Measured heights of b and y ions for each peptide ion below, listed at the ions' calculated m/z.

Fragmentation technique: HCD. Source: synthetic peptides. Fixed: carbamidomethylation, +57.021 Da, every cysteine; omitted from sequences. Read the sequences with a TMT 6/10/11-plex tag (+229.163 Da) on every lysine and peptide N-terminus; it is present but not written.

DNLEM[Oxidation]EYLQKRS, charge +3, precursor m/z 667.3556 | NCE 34
345.1971 57 b1
459.2401 29 b2
512.3110 100 y6²⁺
572.3242 43 b3
576.8323 14 y7²⁺
701.3668 43 b4

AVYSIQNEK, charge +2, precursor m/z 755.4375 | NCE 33
301.2073 93 b1
376.2757 59 y1
400.2757 100 b2
505.3183 17 y2
563.3391 38 b3
619.3613 28 y3
650.3711 31 b4
747.4199 66 y4
763.4551 21 b5
860.5039 10 y5
891.5137 10 b6
947.5359 21 y6
1005.5566 7 b7
1110.5992 24 y7
1134.5992 7 b8
1209.6677 10 y8

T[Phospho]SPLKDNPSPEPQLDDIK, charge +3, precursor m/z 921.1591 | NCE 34
376.2757 100 y1
411.1842 24 b1
489.3598 68 y2
533.3091 7 b5²⁺
590.8226 38 b6²⁺
604.3867 35 y3
647.8441 23 b7²⁺
696.3704 10 b8²⁺
719.4137 27 y4
739.8865 16 b9²⁺
832.4977 30 y5
852.9341 18 b11²⁺
1057.6091 60 y7
1132.6306 7 y16²⁺
1176.1466 17 y17²⁺
1283.7045 41 y9
1467.7892 12 y11
1581.8322 8 y12

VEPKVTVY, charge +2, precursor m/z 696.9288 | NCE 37
182.0812 3 y1
281.1496 2 y2
329.2386 56 b1
456.7996 34 b4²⁺
458.2812 100 b2
506.3338 43 b5²⁺
555.3340 3 b3
556.8576 83 b6²⁺
606.3918 36 b7²⁺
838.5236 5 y5
912.5919 5 b4
935.5764 53 y6
1011.6603 3 b5
1064.6189 16 y7
1112.7080 1 b6

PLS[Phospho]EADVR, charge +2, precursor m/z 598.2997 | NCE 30
175.1190 7 y1
274.1874 100 y2
389.2143 1 y3
440.3070 3 b2
460.2514 3 y4
589.2940 9 y5
922.4120 16 b6
1021.4805 1 b7

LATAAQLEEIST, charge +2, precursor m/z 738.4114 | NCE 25
207.0975 10 y2
320.1816 5 y3
343.2543 12 b1
414.2914 4 b2
449.2242 1 y4
515.3391 5 b3
586.3762 19 b4
657.4133 30 b5
785.4719 100 b6
898.5559 41 b7
1027.5985 22 b8
1156.6411 56 b9
1269.7252 11 b10

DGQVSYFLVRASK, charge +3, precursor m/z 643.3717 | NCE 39
345.1971 73 b1
345.7266 10 y4²⁺
376.2757 60 y1
395.2608 11 y5²⁺
402.2186 19 b2
451.8029 9 y6²⁺
463.3078 62 y2
525.3371 10 y7²⁺
530.2772 73 b3
534.3448 100 y3
606.8687 13 y8²⁺
629.3456 44 b4
650.3848 26 y9²⁺
690.4460 10 y4
697.8851 25 b10²⁺
699.9189 21 y10²⁺
716.3776 54 b5
733.4037 4 b11²⁺
763.9482 7 y11²⁺
776.9197 6 b12²⁺
789.5144 4 y5
792.4590 86 y12²⁺
879.4410 65 b6
902.5984 3 y6
1026.5094 43 b7
1049.6669 6 y7
1139.5934 15 b8
1212.7302 3 y8
1238.6619 4 b9
1299.7622 8 y9
1398.8307 4 y10

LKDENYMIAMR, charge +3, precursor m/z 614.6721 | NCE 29
175.1190 38 y1
306.1594 4 y2
343.2543 5 b1
350.7597 10 b2²⁺
377.1966 4 y3
408.2732 100 b3²⁺
472.7945 15 b4²⁺
490.2806 7 y4
529.8160 19 b5²⁺
611.3476 33 b6²⁺
621.3211 7 y5
676.8679 55 b7²⁺
733.4099 38 b8²⁺
750.3810 14 y10²⁺
768.9285 70 b9²⁺
784.3844 11 y6
834.4487 25 b10²⁺
898.4274 7 y7
1027.4700 28 y8

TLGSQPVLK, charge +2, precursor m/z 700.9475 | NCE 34
331.2179 34 b1
376.2757 46 y1
444.3019 27 b2
489.3598 29 y2
501.3234 18 b3
588.3555 19 b4
685.4810 100 y4
716.4140 68 b5
813.5396 8 y5
900.5716 10 y6
912.5352 18 b7
957.5930 25 y7
1025.6193 17 b8
1070.6771 21 y8

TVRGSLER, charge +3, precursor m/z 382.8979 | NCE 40
175.1190 100 y1
209.1264 2 y3²⁺
252.6425 2 y4²⁺
293.6974 12 b3²⁺
304.1616 18 y2
322.2081 4 b4²⁺
331.2179 51 b1
359.2037 5 y6²⁺
365.7241 21 b5²⁺
417.2456 17 y3
422.2661 14 b6²⁺
430.2863 20 b2
486.7874 17 b7²⁺
504.2776 13 y4
561.2991 46 y5

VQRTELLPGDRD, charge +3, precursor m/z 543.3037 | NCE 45
134.0448 9 y1
280.1272 16 y5²⁺
290.1459 80 y2
307.2028 15 b3²⁺
329.2386 40 b1
357.7266 7 b4²⁺
405.1729 5 y3
422.2479 86 b5²⁺
457.2972 25 b2
462.1943 24 y4
478.7899 39 b6²⁺
535.3320 35 b7²⁺
559.2471 100 y5
612.3691 10 b9²⁺
669.8826 21 b10²⁺
672.3311 25 y6
785.4152 19 y7
843.4886 12 b5
956.5726 9 b6
1015.5055 10 y9
1069.6567 6 b7